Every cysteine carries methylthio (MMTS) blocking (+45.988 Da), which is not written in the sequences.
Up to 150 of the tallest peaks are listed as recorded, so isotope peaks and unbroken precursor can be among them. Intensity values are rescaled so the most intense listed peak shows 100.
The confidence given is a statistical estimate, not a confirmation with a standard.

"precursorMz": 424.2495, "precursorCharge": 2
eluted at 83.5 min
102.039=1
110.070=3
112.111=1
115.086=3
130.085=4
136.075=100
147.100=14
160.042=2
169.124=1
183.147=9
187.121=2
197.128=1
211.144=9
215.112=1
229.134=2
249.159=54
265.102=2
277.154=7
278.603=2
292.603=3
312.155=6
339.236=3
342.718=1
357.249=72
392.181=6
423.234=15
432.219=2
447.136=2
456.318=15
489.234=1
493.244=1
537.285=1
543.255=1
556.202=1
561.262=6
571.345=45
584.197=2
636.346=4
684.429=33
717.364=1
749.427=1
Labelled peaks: y3 +PLK = 357.25 | y4 +V = 456.32 | y5 +D = 571.35 | y6 +L = 684.43 | y6 2+ = 342.72 | b2 +YL = 277.15 | b3 +D = 392.18 | y1-NH3 = 130.09 | y3-H2O = 339.24 | a2 = 249.16 | int(PL-CO) = 183.15 | int(VP) = 197.13 | int(PL) = 211.14 | int(DVP) = 312.16 | Y immonium = 136.08
Best match: YLDVPLK
Posterior probability: 98%
PTMs: none | Calculated monoisotopic mass: 846.4851 Da | Bond coverage: 4 of 6 | Protein match: CAP_C domain-containing protein (HPBE_LOCUS6361, A0A183FHS4) | Position in protein: 238-244 | Organism: Heligmosomoides polygyrus | Precursor neutral mass: 846.484 Da | Order not fixed by the main ion series: P5-K7

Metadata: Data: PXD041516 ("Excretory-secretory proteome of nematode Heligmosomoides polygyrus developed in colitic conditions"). Sample source (organism): Heligmosomoides polygyrus bakeri. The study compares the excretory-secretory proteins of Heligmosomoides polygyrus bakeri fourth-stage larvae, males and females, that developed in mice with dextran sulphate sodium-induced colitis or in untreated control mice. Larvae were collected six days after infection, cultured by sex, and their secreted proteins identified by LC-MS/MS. Recorded for this sample: material: excretory-secretory products; time: L4 stage (6 days post infection). Cleavage enzyme: trypsin. Analysis was carried out on LTQ Orbitrap Elite.